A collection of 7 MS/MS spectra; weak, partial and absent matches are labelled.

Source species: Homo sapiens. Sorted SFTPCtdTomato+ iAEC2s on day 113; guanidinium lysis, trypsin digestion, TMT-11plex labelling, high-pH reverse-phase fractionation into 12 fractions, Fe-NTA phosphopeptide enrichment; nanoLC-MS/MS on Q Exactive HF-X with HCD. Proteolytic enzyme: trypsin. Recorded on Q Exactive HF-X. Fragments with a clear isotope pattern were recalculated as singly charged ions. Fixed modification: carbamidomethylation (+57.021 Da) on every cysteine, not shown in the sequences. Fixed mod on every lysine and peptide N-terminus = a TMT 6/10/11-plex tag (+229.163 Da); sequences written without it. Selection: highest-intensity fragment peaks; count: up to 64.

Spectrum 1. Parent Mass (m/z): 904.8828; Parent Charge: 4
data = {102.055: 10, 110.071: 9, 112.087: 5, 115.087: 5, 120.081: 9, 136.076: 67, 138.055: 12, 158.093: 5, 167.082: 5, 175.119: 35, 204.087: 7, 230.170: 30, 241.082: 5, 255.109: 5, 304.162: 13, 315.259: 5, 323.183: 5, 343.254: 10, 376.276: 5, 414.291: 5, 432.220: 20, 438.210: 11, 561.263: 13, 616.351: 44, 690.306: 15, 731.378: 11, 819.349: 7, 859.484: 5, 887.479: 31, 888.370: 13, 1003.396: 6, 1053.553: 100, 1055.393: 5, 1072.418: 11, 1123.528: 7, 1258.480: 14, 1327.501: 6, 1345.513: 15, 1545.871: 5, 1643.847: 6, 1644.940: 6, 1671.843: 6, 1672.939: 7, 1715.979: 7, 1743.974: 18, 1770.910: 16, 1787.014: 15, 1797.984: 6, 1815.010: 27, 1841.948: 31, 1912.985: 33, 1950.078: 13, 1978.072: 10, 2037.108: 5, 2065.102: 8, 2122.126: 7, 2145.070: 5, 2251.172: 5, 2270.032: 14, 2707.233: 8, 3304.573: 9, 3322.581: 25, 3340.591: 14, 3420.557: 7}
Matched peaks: 175.119 y1 +R, 304.162 y2 +E, 432.220 y3 +Q, 561.263 y4 +E, 690.306 y5 +E, 819.349 y6 +E, 343.254 b1 +L, 414.291 b2 +A, 616.351 b4 +SD, 731.378 b5 +D, 887.479 b6 +R, 1671.843 b13, 1770.910 b14 +V, 1841.948 b15 +A, 1912.985 b16 +A, 158.093 y1-17, 888.370 y7-98, 1003.396 y8-98, 1053.553 b8-98, 1672.939 b14-98, 1743.974 b15-98, 1815.010 b16-98, 1978.072 b17-98, 2065.102 b18-98, 2145.070 b18-18, 2122.126 b19-98, 2251.172 b20-98, 315.259 a1, 859.484 a6, 1643.847 a13, 102.055 E immonium, 112.087 R-17 immonium, 136.076 Y immonium, 230.170 cleaved tag
Proposed peptide: LASDDRPS[Phospho]PPRGLVAAYSGES[Phospho]DS[Phospho]EEEQER (70%); or LASDDRPS[Phospho]PPRGLVAAYS[Phospho]GESDS[Phospho]EEEQER (25%)
The doubt is over which residue is modified.

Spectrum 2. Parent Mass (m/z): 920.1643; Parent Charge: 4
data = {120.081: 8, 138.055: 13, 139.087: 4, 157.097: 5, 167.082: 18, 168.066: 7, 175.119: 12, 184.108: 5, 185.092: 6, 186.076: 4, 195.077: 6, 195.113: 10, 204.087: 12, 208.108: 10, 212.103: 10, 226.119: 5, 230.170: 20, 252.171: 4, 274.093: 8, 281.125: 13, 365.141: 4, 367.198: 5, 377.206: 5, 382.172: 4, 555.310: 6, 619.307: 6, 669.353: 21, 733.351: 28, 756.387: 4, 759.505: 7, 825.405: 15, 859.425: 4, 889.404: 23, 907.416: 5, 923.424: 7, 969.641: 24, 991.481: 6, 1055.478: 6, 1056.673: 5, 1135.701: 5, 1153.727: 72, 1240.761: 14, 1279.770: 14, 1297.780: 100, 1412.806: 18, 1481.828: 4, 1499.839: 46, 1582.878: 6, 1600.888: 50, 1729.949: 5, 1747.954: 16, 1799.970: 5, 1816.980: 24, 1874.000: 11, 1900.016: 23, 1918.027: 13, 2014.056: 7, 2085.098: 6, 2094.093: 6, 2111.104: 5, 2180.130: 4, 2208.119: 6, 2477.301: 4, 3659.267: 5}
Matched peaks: 175.119 y1 +R, 759.505 y5, 969.641 y7 +PL, 1056.673 y8 +S, 1153.727 y9 +P, 1240.761 y10 +S, 1297.780 y11 +G, 1412.806 y12 +D, 1499.839 y13 +S, 1600.888 y14 +T, 1747.954 y15 +F, 377.206 b1 +M[Oxidation], 619.307 b3 +QN, 733.351 b4 +N, 907.416 b6 +SS, 1279.770 y11-18, 1481.828 y13-18, 1582.878 y14-18, 1729.949 y15-18, 1816.980 y16-98, 1918.027 y17-98, 555.310 b3-64, 669.353 b4-64, 756.387 b5-64, 889.404 b6-18, 157.097 internal-SP-28, 167.082 internal-SP-18, 184.108 internal-PN-28, 185.092 internal-SP, 212.103 internal-PN, 120.081 F immonium, 230.170 cleaved tag
Proposed peptide: M[Oxidation]QNNSSPS[Phospho]IS[Phospho]PNTS[Phospho]FTSDGSPSPLGGIKR (45%); or M[Oxidation]QNNSS[Phospho]PSIS[Phospho]PNTS[Phospho]FTSDGSPSPLGGIKR (15%); or M[Oxidation]QNNSSPS[Phospho]IS[Phospho]PNTSFT[Phospho]SDGSPSPLGGIKR (10%); or M[Oxidation]QNNSSPS[Phospho]IS[Phospho]PNTSFTS[Phospho]DGSPSPLGGIKR (5%)
The doubt is over which residue is modified.

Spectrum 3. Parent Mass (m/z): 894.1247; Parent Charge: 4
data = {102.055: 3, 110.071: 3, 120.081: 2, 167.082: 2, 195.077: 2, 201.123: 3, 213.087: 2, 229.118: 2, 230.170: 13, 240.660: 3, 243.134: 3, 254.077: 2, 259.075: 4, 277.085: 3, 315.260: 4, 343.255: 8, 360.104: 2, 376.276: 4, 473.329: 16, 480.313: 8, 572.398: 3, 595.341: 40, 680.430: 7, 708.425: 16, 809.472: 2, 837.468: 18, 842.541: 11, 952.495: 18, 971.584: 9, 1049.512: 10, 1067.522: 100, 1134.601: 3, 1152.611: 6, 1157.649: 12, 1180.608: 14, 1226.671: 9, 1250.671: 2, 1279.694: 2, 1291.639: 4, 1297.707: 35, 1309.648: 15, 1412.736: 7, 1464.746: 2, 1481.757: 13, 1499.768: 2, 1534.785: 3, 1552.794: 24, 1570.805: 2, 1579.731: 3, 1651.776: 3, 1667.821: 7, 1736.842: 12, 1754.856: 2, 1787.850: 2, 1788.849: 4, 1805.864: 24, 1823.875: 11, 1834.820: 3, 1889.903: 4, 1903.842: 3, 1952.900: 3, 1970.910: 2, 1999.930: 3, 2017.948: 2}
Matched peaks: 376.276 y1 +K, 473.329 y2 +P, 572.398 y3 +V, 842.541 y6 +GGR, 971.584 y7 +E, 1157.649 y9 +GE, 343.255 b1 +I, 480.313 b2 +H, 240.660 b2^2+, 595.341 b3 +D, 708.425 b4 +L, 837.468 b5 +E, 952.495 b6 +D, 1067.522 b7 +D, 1180.608 b8 +L, 1309.648 b9 +E, 1226.671 y10-98, 1297.707 y11-98, 1412.736 y12-98, 1499.768 y13-98, 1579.731 y13-18, 1570.805 y14-98, 1049.512 b7-18, 1291.639 b9-18, 315.260 a1, 680.430 a4, 809.472 a5, 1152.611 a8, 201.123 internal-DL-28, 229.118 internal-DL, 243.134 internal-LE, 259.075 internal-EM[Oxidation]-18, 277.085 internal-EM[Oxidation], 360.104 internal-EDD, 102.055 E immonium, 110.071 H immonium, 230.170 cleaved tag
Proposed peptide: IHDLEDDLEM[Oxidation]S[Phospho]S[Phospho]DASDAS[Phospho]GEEGGRVPK (80%); or IHDLEDDLEM[Oxidation]S[Phospho]SDAS[Phospho]DAS[Phospho]GEEGGRVPK (5%); or IHDLEDDLEM[Oxidation]SS[Phospho]DAS[Phospho]DAS[Phospho]GEEGGRVPK (5%)
The doubt is over which residue is modified.

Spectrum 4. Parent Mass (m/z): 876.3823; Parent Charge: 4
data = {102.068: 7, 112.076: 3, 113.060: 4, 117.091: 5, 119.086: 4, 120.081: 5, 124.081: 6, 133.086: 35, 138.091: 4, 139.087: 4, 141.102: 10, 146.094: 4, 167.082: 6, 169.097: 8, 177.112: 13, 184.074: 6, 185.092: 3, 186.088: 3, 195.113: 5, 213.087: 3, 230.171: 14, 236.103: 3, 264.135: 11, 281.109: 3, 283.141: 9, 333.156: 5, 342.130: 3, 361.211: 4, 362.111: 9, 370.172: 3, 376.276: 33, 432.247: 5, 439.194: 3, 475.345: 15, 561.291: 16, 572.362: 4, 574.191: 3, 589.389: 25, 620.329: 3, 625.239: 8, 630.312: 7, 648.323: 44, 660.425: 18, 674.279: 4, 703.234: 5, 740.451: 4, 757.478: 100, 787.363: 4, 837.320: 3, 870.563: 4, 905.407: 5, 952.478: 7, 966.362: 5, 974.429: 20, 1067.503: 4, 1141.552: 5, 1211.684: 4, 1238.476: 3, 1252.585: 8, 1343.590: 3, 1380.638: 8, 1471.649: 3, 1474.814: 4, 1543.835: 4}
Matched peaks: 376.276 y1 +K, 475.345 y2 +V, 589.389 y3 +N, 660.425 y4 +A, 757.478 y5 +P, 870.563 y6 +L, 1211.684 y9 +PDE, 361.211 b1 +M, 432.247 b2 +A, 561.291 b3 +E, 648.323 b4 +S, 905.407 b6 +PC, 572.362 y3-17, 740.451 y5-17, 1474.814 y12-98, 630.312 b4-18, 974.429 b7-98, 1238.476 b9-18, 1343.590 b11-98, 1471.649 b12-98, 620.329 a4, 141.102 internal-PA-28, 167.082 internal-SP-18, 169.097 internal-PA, 185.092 internal-SP, 186.088 internal-GQ, 195.113 internal-PP, 213.087 internal-PD, 283.141 internal-PAN, 342.130 internal-PDE, 362.111 internal-PPS[Phospho], 370.172 internal-PSGQ, 574.191 internal-PPS[Phospho]PD, 703.234 internal-PPS[Phospho]PDE, 230.171 cleaved tag
Proposed peptide: MAESPCS[Phospho]PSGQQPPS[Phospho]PPS[Phospho]PDELPANVK (90%)

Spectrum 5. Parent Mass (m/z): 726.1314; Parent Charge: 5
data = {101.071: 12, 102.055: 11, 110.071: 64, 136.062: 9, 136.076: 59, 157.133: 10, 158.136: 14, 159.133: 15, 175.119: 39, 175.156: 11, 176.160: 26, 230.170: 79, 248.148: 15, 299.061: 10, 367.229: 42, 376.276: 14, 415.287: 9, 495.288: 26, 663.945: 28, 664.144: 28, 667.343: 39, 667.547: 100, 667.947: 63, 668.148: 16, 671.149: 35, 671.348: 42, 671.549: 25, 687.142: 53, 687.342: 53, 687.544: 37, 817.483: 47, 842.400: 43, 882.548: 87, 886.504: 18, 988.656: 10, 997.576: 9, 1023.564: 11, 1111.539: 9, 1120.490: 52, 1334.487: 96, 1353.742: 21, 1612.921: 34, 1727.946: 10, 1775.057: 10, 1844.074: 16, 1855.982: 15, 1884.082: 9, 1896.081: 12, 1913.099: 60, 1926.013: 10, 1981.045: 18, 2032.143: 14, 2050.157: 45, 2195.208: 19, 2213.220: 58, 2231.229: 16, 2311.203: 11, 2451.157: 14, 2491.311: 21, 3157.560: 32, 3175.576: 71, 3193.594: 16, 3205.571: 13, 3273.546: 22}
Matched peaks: 175.119 y1 +R, 1775.057 y11, 367.229 b1 +H, 495.288 b2 +Q, 248.148 b2^2+, 1844.074 y12-98, 2311.203 y15-98, 842.400 b5-98, 1120.490 b7-98, 101.071 Q immonium, 102.055 E immonium, 110.071 H immonium, 136.076 Y immonium, 230.170 cleaved tag
Proposed peptide: HQYS[Phospho]DYDYHS[Phospho]S[Phospho]SEKLKERPSSR (40%); or HQYS[Phospho]DYDYHS[Phospho]SS[Phospho]EKLKERPSSR (10%); or HQYS[Phospho]DYDY[Phospho]HSS[Phospho]SEKLKERPSSR (10%); or HQYS[Phospho]DYDYHS[Phospho]SSEKLKERPSS[Phospho]R (5%)
The doubt is over which residue is modified.

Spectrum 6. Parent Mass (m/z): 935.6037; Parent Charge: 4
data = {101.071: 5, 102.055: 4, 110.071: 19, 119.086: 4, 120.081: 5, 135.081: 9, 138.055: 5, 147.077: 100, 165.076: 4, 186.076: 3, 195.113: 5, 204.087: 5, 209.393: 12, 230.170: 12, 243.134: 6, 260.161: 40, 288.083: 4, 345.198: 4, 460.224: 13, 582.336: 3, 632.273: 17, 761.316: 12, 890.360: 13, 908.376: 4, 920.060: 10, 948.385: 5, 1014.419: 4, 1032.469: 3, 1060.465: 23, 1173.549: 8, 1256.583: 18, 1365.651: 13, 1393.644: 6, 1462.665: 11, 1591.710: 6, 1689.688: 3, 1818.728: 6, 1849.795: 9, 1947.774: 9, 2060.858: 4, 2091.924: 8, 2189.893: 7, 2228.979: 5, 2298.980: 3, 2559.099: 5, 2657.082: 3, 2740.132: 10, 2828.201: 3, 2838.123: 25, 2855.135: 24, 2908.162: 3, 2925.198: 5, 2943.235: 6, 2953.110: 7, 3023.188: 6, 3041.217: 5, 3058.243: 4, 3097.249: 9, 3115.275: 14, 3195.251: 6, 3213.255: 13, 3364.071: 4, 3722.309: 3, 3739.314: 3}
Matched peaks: 147.077 y1 +Q, 260.161 y2 +L, 345.198 b1 +D, 460.224 b2 +D, 632.273 b4 +GD, 761.316 b5 +E, 890.360 b6 +E, 1060.465 b8 +GL, 1173.549 b9 +L, 243.134 y2-17, 1256.583 b10-98, 1393.644 b11-98, 1689.688 b13-98, 1818.728 b14-98, 1947.774 b15-98, 2060.858 b16-98, 2189.893 b17-98, 2657.082 b21-98, 2953.110 b23-98, 1032.469 a8, 288.083 internal-DGD, 101.071 Q immonium, 102.055 E immonium, 110.071 H immonium, 230.170 cleaved tag
Proposed peptide: DDGDEEGLLT[Phospho]HS[Phospho]EEELEHSQDT[Phospho]DADDGALQ (65%); or DDGDEEGLLT[Phospho]HS[Phospho]EEELEHS[Phospho]QDTDADDGALQ (35%)
The doubt is over which residue is modified.

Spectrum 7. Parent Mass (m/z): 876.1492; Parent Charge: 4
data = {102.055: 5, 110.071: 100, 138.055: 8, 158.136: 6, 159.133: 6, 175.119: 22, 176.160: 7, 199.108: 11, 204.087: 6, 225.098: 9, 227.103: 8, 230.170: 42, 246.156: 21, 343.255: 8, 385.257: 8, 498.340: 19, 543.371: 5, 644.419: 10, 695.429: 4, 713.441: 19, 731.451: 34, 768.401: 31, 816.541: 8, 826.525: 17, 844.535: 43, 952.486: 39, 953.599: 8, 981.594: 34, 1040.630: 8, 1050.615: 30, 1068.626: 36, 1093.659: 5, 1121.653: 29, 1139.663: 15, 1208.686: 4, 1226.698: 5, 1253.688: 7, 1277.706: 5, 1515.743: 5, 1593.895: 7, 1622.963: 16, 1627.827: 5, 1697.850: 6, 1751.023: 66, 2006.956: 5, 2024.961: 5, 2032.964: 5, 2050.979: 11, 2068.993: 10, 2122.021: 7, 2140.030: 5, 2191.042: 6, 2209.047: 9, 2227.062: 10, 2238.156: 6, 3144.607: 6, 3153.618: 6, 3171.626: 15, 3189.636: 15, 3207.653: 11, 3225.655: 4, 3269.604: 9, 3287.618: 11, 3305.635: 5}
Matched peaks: 175.119 y1 +R, 246.156 y2 +A, 768.401 y7, 952.486 y9 +PS, 343.255 b1 +I, 543.371 b3 +SL, 644.419 b4 +T, 731.451 b5 +S, 844.535 b6 +L, 981.594 b7 +H, 1068.626 b8 +S, 1139.663 b9 +A, 1226.698 b10 +S, 1515.743 y15-98, 713.441 b5-18, 826.525 b6-18, 1050.615 b8-18, 1121.653 b9-18, 1208.686 b10-18, 816.541 a6, 953.599 a7, 1040.630 a8, 225.098 internal-HS, 102.055 E immonium, 110.071 H immonium, 230.170 cleaved tag
Proposed peptide: ISLTSLHSASS[Phospho]NTS[Phospho]LSGHRGS[Phospho]PSPPQAEAR (30%); or ISLTSLHSASS[Phospho]NT[Phospho]SLSGHRGS[Phospho]PSPPQAEAR (20%); or ISLTSLHSASSNT[Phospho]S[Phospho]LSGHRGS[Phospho]PSPPQAEAR (15%); or ISLTSLHSASS[Phospho]NTS[Phospho]LS[Phospho]GHRGSPSPPQAEAR (10%)
The doubt is over which residue is modified.